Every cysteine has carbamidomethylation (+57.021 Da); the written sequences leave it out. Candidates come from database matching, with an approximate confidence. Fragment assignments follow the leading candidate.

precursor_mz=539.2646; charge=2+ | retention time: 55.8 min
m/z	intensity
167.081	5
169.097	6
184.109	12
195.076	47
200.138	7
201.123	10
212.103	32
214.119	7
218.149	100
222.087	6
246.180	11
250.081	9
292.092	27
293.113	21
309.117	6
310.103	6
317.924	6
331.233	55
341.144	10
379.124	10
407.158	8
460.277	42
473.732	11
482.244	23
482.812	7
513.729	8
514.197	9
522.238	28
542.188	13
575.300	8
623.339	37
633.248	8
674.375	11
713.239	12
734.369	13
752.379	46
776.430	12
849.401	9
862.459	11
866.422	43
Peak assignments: none
Candidate: no reliable match
Measured neutral mass: 1076.515 Da

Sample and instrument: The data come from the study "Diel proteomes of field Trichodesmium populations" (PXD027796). Experimental condition: organism: Trichodesmium; material: colonies of mixed morphology; setting: open ocean surface, subtropical Atlantic; extract: SDS protein extract, tryptic digest. The digestion used trypsin. The instrument used was Q Exactive HF.